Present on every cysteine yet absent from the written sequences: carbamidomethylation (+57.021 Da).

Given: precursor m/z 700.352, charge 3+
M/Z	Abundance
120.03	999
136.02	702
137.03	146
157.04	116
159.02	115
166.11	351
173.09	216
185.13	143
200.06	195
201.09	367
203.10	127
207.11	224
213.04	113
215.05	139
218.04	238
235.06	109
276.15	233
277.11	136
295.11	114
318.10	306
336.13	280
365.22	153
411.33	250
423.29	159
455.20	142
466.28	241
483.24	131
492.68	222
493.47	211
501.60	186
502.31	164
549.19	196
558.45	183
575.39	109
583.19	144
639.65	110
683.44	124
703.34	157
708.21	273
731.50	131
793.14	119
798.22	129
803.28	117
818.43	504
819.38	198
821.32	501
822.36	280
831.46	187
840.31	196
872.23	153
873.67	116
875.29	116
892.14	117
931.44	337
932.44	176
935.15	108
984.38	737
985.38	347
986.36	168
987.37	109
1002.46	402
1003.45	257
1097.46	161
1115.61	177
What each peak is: y3++ +LGK 159.02, y6+ +DDR 703.34, y7+ +D 818.43, y8+ +L 931.44, y8++ 466.28, y9+ +A 1002.46, y9++ 501.60, y10+ +L 1115.61, y10++ 558.45, y11++ +Y 639.65, b6+ 708.21, b7+ +L 821.32, b7++ 411.33, b8+ +Y 984.38, b9+ +L 1097.46, b9++ 549.19, b15++ 892.14, b7-H2O+ 803.28, b8++ or y9-H2O++ 492.68, imm Y 136.02, y7+ iso1 819.38, b7+ iso1 822.36, y8+ iso1 932.44, b8+ iso1 985.38, y9+ iso1 1003.45
Possible identities: {"GRDSEYLYLALDDDRLGK": 0.99}
Formula: C91H143N25O32
Theoretical neutral mass: 2098.0331 Da
Explained intensity: 48%
Bond coverage: 8 of 17
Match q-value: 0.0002

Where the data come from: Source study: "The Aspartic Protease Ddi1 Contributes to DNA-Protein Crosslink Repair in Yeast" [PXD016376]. The material is from Saccharomyces cerevisiae. The sample: material: chromatin fraction. Digested with trypsin. For these measurements the instrument was Orbitrap Fusion and fragmentation was done by HCD. Expect fragment mass errors of up to 0.5 m/z.